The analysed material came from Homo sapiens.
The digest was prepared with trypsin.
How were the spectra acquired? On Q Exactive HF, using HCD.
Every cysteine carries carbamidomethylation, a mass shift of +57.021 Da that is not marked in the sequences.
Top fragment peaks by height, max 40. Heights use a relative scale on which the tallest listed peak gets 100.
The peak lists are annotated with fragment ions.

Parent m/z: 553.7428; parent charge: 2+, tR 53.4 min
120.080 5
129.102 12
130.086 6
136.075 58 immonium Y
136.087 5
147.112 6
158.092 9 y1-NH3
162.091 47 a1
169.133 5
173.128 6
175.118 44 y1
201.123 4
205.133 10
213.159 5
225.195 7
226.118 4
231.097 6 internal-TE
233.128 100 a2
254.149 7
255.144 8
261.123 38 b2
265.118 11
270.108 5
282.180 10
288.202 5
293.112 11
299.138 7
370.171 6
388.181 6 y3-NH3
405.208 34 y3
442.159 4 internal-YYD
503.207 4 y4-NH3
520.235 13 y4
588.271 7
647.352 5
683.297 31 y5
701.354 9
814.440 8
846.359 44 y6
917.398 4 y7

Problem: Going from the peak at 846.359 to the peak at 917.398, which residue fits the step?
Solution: Here the gap is 71.039, a match for alanine (A) with its residue mass of 71.037.

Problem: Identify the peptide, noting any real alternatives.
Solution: (+26)-YAYYDTER (85%)

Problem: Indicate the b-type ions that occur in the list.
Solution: b2.

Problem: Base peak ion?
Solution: m/z 233.128 represents a2, namely the first 2 residues (YA), charge 1+, minus CO.

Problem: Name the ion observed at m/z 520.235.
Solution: Identity of m/z 520.235: y4 - the last 4 residues (DTER), charge 1+.